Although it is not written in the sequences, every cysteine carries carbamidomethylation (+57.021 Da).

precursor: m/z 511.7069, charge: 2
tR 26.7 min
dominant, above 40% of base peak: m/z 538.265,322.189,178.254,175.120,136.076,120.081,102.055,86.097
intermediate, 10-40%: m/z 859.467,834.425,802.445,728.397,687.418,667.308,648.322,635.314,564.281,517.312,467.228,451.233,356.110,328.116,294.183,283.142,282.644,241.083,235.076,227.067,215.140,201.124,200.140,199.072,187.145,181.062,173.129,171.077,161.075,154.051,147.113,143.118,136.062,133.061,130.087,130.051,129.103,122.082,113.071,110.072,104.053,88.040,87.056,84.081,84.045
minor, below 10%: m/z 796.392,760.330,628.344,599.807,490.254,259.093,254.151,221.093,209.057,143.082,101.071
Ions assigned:
175.120: y1 +R
322.189: y2 +F
451.233: y3 +E
538.265: y4 +S
667.308: y5 +E
227.067: b2 +[-17.0265]-QD
356.110: b3 +E
209.057: b2-H2O
84.045: a1
199.072: a2
328.116: a3
88.040: D immonium
101.071: Q immonium
102.055: E immonium
120.081: F immonium
Peptide call: [-17.0265]-QDEESEFR
Probability: 0.99
Calculated mass: 1021.3989 Da
Precursor mass error: +0.4 ppm
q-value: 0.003
Source protein: 28S rRNA (uridine-N(3))-methyltransferase (SPOUT1, Q5T280)
Taxon: Homo sapiens
Precursor neutral mass: 1021.399 Da
Stretches of unproven order: Q1-D2

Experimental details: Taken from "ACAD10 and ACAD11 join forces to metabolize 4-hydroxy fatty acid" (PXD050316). The sample was prepared from Homo sapiens. HA/SBP-tagged ACAD10 affinity-purified from HepG2 lysate with anti-HA or streptavidin beads; S-Trap digestion with trypsin/LysC; nano-LC reversed-phase C18 gradient; Orbitrap Fusion Lumos DDA with HCD, Orbitrap MS1/MS2; Proteome Discoverer Sequest search. The sample: material: cell lysate affinity pull-down; extract: anti-HA pull-down. The enzyme used for digestion was trypsin. Acquisition: HCD on Orbitrap Fusion Lumos.